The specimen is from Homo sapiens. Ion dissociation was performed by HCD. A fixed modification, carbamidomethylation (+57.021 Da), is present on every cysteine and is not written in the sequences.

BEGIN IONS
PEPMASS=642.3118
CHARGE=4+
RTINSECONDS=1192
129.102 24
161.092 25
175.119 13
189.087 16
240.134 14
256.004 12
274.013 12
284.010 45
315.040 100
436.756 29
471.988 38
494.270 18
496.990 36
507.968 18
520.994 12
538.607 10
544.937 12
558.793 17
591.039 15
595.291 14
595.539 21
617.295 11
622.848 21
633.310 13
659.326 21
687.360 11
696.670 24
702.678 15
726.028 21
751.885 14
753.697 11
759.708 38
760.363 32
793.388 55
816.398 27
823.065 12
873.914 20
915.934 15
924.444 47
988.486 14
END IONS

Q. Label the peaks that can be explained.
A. 436.76 is y8²⁺; 494.27 is y9²⁺; 558.79 is y10²⁺; 622.85 is y11²⁺; 687.36 is y12²⁺; 751.89 is y13²⁺; 816.40 is y14²⁺; 873.91 is y15²⁺; 924.44 is y16²⁺; 988.49 is y17²⁺; 659.33 is y17³⁺; 726.03 is y19³⁺; 759.71 is y20³⁺; 793.39 is y21³⁺; 595.29 is y21⁴⁺; 189.09 is b2; 915.93 is y16-NH3²⁺; 161.09 is a2; 595.54 is y21⁴⁺+i

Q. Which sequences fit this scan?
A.
  TSTTAEKTDEEEKEDRAAQSLLN	confident, 99%